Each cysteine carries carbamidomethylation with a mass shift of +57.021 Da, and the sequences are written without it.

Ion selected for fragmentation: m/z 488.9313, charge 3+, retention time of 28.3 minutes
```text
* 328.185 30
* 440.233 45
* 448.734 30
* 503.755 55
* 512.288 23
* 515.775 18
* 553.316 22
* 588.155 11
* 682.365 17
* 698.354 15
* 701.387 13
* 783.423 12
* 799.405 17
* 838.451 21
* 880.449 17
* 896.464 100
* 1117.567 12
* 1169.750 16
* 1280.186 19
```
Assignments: 440.233: y3 +HQR, 553.316: y4 +I, 896.464: y7 +P[Oxidation]TE, 448.734: y7++, 328.185: b3 +VLD, 682.365: b6 +IQP[Oxidation], 783.423: b7 +T, 503.755: y8-H2O++
ID: VLDIQP[Oxidation]TEIHQR
Conf.: toss-up

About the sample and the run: The biological source of the sample is Arabidopsis thaliana. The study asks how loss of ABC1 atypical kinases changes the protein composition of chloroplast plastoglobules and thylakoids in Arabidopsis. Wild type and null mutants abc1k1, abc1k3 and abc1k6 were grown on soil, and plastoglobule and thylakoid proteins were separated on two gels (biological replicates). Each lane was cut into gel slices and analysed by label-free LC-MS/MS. Proteolysis was carried out with trypsin. The instrument used was Q Exactive.